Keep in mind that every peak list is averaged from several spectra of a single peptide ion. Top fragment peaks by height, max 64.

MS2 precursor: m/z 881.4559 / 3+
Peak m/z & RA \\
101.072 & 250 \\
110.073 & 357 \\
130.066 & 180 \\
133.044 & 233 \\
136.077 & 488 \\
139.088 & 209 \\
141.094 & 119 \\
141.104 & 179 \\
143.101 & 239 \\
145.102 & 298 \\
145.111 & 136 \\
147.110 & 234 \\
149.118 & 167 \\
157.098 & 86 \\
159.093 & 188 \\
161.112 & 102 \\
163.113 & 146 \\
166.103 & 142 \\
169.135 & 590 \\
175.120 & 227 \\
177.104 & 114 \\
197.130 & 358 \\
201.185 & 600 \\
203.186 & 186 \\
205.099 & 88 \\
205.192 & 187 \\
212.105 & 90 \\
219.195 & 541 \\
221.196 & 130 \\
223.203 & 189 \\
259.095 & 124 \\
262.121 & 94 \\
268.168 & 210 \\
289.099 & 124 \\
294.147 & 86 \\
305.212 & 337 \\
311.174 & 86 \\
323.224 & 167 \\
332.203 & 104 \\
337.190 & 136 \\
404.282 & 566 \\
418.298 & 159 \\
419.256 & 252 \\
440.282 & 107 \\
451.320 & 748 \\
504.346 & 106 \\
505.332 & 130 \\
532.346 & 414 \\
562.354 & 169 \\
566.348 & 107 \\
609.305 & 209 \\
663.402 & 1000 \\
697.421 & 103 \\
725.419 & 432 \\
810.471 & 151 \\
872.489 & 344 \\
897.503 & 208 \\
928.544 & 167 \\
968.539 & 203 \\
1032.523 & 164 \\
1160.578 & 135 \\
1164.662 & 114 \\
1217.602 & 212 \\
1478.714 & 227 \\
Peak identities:
  451.320 y1 +K[+304.2054]
  566.348 y2 +D
  663.402 y3 +P
  332.203 y3^2+
  810.471 y4 +F
  897.503 y5 +S
  968.539 y6 +A
  1164.662 y8 +PV
  404.282 b1 +[+304.2054]-V
  505.332 b2 +T
  562.354 b3 +G
  725.419 b4 +Y
  872.489 b5 +F
  1032.523 b6 +C[+57.0215]
  1160.578 b7 +Q
  1217.602 b8 +G
  1478.714 b10 +FN
  697.421 a4
  268.168 int PVA
  311.174 int NPV
  101.072 immonium Q
  133.044 immonium C(cam)
  136.077 immonium Y
  305.212 whole tag
Leading candidate: [+304.2054]-VTGYFC[+57.0215]QGFNPVASFPDK[+304.2054]
Match confidence: near certain, 99%
Mods: an iTRAQ 8-plex tag on the N-terminus, carbamidomethylation on C6 and an iTRAQ 8-plex tag on K18
Calculated mass: 2641.3460 Da
Organism: Escherichia coli
Order not fixed by the main ion series: F9-N10, P11-V12

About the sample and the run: Organism of origin: Escherichia coli. Precursors were fragmented using HCD.